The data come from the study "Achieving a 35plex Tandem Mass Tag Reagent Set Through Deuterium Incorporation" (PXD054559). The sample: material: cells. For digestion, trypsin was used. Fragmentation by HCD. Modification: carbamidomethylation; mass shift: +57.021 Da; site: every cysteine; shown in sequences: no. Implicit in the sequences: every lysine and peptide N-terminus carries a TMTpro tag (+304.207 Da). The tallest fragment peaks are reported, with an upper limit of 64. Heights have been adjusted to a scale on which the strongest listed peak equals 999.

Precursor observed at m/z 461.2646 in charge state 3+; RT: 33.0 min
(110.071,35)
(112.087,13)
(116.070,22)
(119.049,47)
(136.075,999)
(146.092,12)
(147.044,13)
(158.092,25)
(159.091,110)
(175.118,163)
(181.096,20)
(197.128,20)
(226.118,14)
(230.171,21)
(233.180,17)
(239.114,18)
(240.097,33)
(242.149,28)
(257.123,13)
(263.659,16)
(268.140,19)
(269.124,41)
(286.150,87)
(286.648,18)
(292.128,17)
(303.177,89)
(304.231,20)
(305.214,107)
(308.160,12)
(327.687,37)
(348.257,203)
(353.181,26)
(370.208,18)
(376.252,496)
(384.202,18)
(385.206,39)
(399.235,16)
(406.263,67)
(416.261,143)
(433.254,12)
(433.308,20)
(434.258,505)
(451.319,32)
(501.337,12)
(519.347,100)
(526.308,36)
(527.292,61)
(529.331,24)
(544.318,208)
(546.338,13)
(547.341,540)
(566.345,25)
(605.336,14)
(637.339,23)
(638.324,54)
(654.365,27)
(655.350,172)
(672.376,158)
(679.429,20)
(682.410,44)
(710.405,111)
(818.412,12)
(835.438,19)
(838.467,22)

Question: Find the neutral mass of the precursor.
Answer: The expression (m/z − 1.00728) × 3 evaluates to 1380.772 Da.

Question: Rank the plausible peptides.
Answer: ELYQQLQR
Chance of being right: 99%
Lower-ranked matches: n/a

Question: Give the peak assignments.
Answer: 175.118 y1, 303.177 y2, 416.261 y3, 544.318 y4, 672.376 y5, 835.438 y6, 434.258 b1, 547.341 b2, 710.405 b3, 838.467 b4, 158.092 y1-NH3, 286.150 y2-NH3, 399.235 y3-NH3, 526.308 y4-H2O, 527.292 y4-NH3, 655.350 y5-NH3, 818.412 y6-NH3, 529.331 b2-H2O, 406.263 a1, 519.347 a2, 682.410 a3, 242.149 int. QL, 257.123 int. QQ, 292.128 int. YQ, 370.208 int. QQL, 112.087 imm. R-NH3, 136.075 imm. Y, 305.214 cleaved tag

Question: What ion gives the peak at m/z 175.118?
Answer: Assignment for m/z 175.118: y1, i.e. the last residue (R), charge 1+.

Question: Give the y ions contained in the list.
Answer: y1, y2, y3, y4, y5 and y6.

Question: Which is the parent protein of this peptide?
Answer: Plectin (PLEC, Q15149), residues 3132 to 3139.